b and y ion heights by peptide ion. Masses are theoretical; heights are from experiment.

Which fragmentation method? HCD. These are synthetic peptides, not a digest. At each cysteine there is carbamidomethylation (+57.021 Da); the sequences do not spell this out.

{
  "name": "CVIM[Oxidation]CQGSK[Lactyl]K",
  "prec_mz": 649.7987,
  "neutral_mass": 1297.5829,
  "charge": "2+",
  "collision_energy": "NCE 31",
  "mz_values": [147.113,347.229,434.261,463.707,491.282,569.783,619.341],
  "intensity_values": [100.0,62.8,21.0,3.7,85.5,9.2,48.1],
  "label": ["y1","y2","y3","y7²⁺","y4","y9²⁺","y5"]
}

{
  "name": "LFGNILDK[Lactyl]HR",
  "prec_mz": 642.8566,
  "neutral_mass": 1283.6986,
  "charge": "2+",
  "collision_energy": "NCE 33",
  "mz_values": [175.119,261.160,312.178,318.181,370.706,427.248,432.224,484.270,512.294,512.780,545.308,586.315,627.321,740.405,853.489,967.532,1024.553,1171.622],
  "intensity_values": [27.5,24.5,12.4,8.4,2.2,3.7,16.6,3.5,38.3,15.9,6.3,17.3,47.6,93.9,25.4,15.1,100.0,13.2],
  "label": ["y1","b2","y2","b3","y5²⁺","y6²⁺","b4","y7²⁺","y3","y8²⁺","b5","y9²⁺","y4","y5","y6","y7","y8","y9"]
}

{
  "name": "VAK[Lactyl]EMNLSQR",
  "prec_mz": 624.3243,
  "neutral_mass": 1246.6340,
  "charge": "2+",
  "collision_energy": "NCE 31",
  "mz_values": [171.113,175.119,303.178,371.229,373.181,390.210,473.239,500.271,503.294,539.271,574.790,617.337,631.312,745.355,748.377,858.439,877.420,1077.536,1148.573],
  "intensity_values": [24.9,68.9,8.3,51.1,5.0,36.6,0.3,6.2,18.4,30.0,8.0,31.5,2.0,0.6,76.4,4.7,100.0,42.7,9.4],
  "label": ["b2","y1","y2","b3","b6²⁺","y3","b8²⁺","b4","y4","y8²⁺","y9²⁺","y5","b5","b6","y6","b7","y7","y8","y9"]
}

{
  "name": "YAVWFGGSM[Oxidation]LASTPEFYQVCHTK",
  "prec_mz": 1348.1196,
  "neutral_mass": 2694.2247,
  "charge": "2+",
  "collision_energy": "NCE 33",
  "mz_values": [147.113,235.108,248.160,334.176,385.219,520.255,667.324,1015.434,1199.555],
  "intensity_values": [3.7,100.0,8.0,50.7,33.1,26.8,15.1,11.2,5.6],
  "label": ["y1","b2","y2","b3","y3","b4","b5","b9","b11"]
}

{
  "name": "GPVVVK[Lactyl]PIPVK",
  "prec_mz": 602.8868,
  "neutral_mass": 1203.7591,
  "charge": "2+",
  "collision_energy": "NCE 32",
  "mz_values": [147.113,155.081,246.181,254.150,343.234,353.218,375.231,426.781,452.287,456.318,553.371,652.403,753.487,852.555,862.540,951.624,1050.692,1058.661],
  "intensity_values": [51.5,100.0,8.3,46.7,28.2,17.3,4.3,2.9,2.4,3.6,29.7,4.3,12.5,41.9,6.8,20.5,7.3,1.7],
  "label": ["y1","b2","y2","b3","y3","b4","b7²⁺","y7²⁺","b5","y4","y5","b6","y6","y7","b8","y8","y9","b10"]
}

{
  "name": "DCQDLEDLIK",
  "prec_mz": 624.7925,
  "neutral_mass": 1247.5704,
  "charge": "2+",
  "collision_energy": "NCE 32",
  "mz_values": [147.113,260.197,276.065,373.281,404.123,487.264,488.308,519.150,567.279,617.350,632.234,730.435,845.461,973.520],
  "intensity_values": [100.0,40.2,43.2,23.6,2.2,15.5,16.1,2.5,1.4,26.2,3.7,16.4,78.4,12.2],
  "label": ["y1","y2","b2","y3","b3","y8²⁺","y4","b4","y9²⁺","y5","b5","y6","y7","y8"]
}

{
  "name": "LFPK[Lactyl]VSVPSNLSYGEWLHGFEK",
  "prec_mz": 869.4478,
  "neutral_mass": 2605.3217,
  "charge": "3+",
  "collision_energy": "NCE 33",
  "mz_values": [147.113,261.160,276.155,309.156,358.213,423.224,480.245,514.295,551.769,617.304,633.301,676.817,730.388,733.359,882.423,916.468,931.957,975.473,1025.007,1045.510,1102.532,1125.066,1173.592,1265.595,1352.627,1465.711,1579.754,1666.786,1763.839,1949.939],
  "intensity_values": [26.9,23.5,12.2,3.0,3.2,9.3,56.6,3.6,6.4,70.7,16.9,12.5,28.7,3.6,63.3,42.0,8.1,6.1,7.6,16.2,93.9,3.9,8.2,77.1,100.0,18.2,7.9,7.0,62.2,4.7],
  "label": ["y1","b2","y2","y5²⁺","b3","y3","y4","b9²⁺","y9²⁺","y5","y10²⁺","y11²⁺","y6","y12²⁺","y15²⁺","y7","y16²⁺","y17²⁺","y18²⁺","y8","y9","y19²⁺","y20²⁺","y10","y11","y12","y13","y14","y15","y17"]
}

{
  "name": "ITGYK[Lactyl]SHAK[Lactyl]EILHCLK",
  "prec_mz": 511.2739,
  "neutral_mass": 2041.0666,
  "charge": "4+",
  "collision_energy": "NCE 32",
  "mz_values": [147.113,215.139,260.197,272.160,318.174,456.752,609.986,630.317,859.431,891.946,914.475,1259.627],
  "intensity_values": [45.9,100.0,5.5,9.1,2.5,16.5,27.2,15.3,4.7,3.8,31.6,1.2],
  "label": ["y1","b2","y2","b3","b5²⁺","y7²⁺","y14³⁺","b10²⁺","b7","b14²⁺","y14²⁺","b10"]
}

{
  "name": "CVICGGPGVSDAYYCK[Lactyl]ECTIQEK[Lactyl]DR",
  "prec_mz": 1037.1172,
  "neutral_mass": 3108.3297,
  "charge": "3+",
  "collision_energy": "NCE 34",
  "mz_values": [175.119,290.146,373.190,490.262,619.305,747.363,860.447,961.495,1102.466],
  "intensity_values": [78.8,41.4,13.6,50.8,82.7,100.0,46.5,62.3,7.0],
  "label": ["y1","y2","b3","y3","y4","y5","y6","y7","b11"]
}